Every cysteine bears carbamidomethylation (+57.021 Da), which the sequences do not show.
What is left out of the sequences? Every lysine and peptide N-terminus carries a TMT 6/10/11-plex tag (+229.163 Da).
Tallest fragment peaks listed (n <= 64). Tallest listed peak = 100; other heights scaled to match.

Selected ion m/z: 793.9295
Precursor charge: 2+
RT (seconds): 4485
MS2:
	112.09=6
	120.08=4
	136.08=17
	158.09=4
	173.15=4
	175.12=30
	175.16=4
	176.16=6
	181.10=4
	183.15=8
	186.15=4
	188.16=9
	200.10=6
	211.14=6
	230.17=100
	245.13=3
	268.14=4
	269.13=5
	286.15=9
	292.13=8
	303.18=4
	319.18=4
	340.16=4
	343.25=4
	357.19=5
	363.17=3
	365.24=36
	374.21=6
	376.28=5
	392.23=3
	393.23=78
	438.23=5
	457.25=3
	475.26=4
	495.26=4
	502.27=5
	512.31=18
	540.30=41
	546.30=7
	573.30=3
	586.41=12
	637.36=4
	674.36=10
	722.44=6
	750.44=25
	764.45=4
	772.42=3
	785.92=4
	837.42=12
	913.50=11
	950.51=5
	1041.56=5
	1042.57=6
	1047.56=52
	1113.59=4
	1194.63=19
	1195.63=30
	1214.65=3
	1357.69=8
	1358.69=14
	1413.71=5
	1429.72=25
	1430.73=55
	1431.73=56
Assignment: YFPIYQATAQR
How sure: firm
Mods: only the fixed ones; Molecular formula: C72[13C]4H112N17[15N]O19; Error: -0.7 ppm; Share of listed intensity explained: 70%; Bond coverage: 10 of 10; Order taken from the database: none
What each peak is: {"y1": 175.12, "y2": 303.18, "y3": 374.21, "y4": 475.26, "y5": 546.30, "y6": 674.36, "y7": 837.42, "y8": 950.51, "y9": 1047.56, "y10": 1194.63, "b1": 393.23, "b2": 540.30, "b3": 637.36, "b4": 750.44, "b5": 913.50, "b6": 1041.56, "y1-NH3": 158.09, "y2-NH3": 286.15, "y3-NH3": 357.19, "y4-H2O": 457.25, "b8-H2O": 1195.63, "a1": 365.24, "a2": 512.31, "a4": 722.44, "PI-CO internal": 183.15, "QA internal": 200.10, "PI internal": 211.14, "FP internal": 245.13, "YQ internal": 292.13, "YQA internal": 363.17, "PIYQ internal": 502.27, "PIYQA internal": 573.30, "immonium R-NH3": 112.09, "immonium F": 120.08, "immonium Y": 136.08, "tag ion": 230.17, "b6 isotope": 1042.57}

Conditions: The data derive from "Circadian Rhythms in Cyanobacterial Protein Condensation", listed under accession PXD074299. This one is from Synechococcus elongatus PCC 7942 = FACHB-805. Sample conditions: strain: PCC 7942; time: dusk; extract: insoluble pellet fraction. Digested with trypsin. Which instrument and fragmentation? Orbitrap Fusion Lumos and HCD.